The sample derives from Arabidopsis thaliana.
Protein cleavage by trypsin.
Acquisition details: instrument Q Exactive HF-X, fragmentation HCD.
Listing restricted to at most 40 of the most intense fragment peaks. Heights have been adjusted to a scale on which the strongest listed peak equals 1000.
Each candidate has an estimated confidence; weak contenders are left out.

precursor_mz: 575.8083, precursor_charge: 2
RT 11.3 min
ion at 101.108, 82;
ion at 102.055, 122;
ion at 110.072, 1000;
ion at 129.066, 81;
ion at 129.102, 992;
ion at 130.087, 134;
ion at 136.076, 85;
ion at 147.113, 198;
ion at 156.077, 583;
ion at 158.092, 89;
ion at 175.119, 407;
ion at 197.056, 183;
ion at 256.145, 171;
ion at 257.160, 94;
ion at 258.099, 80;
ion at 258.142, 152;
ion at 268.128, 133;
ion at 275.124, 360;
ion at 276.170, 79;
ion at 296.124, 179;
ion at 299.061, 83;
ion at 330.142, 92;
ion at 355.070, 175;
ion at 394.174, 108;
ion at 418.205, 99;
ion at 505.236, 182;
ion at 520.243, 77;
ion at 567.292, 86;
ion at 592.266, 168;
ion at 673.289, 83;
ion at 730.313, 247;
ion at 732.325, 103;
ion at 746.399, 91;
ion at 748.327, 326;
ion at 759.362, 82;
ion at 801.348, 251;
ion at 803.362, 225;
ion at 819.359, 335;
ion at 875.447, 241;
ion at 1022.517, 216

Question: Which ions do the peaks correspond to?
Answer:
y1	147.113
y6	746.399
y7	875.447
y8	1022.517
b2	276.170
b4	520.243
y1-H2O	129.102
y1-NH3	130.087
y2-H2O	257.160
y2-NH3	258.142
b6-H2O	759.362
a1	101.108
parent-NH3^2	567.292
immonium E	102.055

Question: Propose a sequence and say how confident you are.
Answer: KFEDKEVQK, probability 99%

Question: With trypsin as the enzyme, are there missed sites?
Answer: 2 missed: after K1 and K5.

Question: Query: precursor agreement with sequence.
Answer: Using the theoretical m/z of 575.8088, one obtains an error of -0.8 ppm.

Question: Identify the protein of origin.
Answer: Heat shock 70 kDa protein BIP1 (BIP1, Q9LKR3), residues 108 to 116; it is shared, with other genes numbering 4.